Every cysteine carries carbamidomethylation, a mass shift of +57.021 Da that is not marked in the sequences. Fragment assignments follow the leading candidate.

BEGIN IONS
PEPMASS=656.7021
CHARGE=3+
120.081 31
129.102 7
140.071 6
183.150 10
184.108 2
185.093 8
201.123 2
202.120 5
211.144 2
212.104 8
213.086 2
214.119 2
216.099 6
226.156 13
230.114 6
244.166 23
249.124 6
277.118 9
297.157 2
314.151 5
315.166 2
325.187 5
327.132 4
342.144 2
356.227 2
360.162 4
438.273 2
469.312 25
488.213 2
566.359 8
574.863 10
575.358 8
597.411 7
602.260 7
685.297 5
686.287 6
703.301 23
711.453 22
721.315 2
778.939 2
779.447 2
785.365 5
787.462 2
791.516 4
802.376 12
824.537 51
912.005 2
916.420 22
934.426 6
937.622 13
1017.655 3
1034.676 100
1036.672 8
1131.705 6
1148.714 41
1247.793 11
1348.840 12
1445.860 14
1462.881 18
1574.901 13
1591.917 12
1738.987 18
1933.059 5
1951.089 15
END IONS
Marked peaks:
m/z 120.08: Imm-F
m/z 129.10: y1-H2O
m/z 183.15: PI-CO internal
m/z 201.12: TV internal
m/z 202.12: a2
m/z 211.14: PI internal
m/z 212.10: b2-H2O
m/z 213.09: b2-NH3
m/z 214.12: VN internal
m/z 216.10: NT internal
m/z 226.16: y2-H2O
m/z 230.11: b2
m/z 244.17: y2
m/z 249.12: TF internal
m/z 277.12: FE internal
m/z 297.16: NTV-H2O internal
m/z 315.17: NTV internal
m/z 325.19: NPI internal
m/z 356.23: y6²⁺
m/z 438.27: NPIL internal
m/z 469.31: y4
m/z 488.21: b4-H2O
m/z 574.86: y10²⁺
m/z 597.41: y5
m/z 602.26: b5-H2O
m/z 703.30: b6-H2O
m/z 711.45: y6
m/z 721.32: b6
m/z 787.46: y14-H2O²⁺
m/z 802.38: b7-H2O
m/z 824.54: y7
m/z 912.01: y16-NH3²⁺
m/z 916.42: b8-H2O
m/z 934.43: b8
m/z 937.62: y8
m/z 1017.66: y9-NH3
m/z 1034.68: y9
m/z 1131.71: y10-NH3
m/z 1148.71: y10
m/z 1247.79: y11
m/z 1348.84: y12
m/z 1445.86: y13-NH3
m/z 1462.88: y13
m/z 1574.90: y14-NH3
m/z 1591.92: y14
m/z 1738.99: y15
Putative peptide: QTFENTVNPILNKPKPK
Posterior probability: 99%
Modifications: none; Elemental formula: C89H146N24O26; Theoretical neutral mass: 1967.0840 Da; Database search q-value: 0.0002; Neutral mass: 1967.084 Da; Order not shown by the fragments: Q1-T2, P14-K15, P16-K17

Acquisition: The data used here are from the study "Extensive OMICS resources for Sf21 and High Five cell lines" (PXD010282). Species listed for the study: Spodoptera frugiperda and Trichoplusia ni. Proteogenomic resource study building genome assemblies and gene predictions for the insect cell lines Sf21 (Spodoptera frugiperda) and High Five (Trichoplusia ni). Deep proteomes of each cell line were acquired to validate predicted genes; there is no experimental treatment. Conditions of this sample: strain: High Five; material: cells; extract: tryptic peptides, high pH reversed-phase prefractionated; method: MaxQuant Andromeda peak list, HCD FTMS. The protein sample was treated with trypsin for digestion. Charge deconvolution was applied to those fragments whose charge was readable.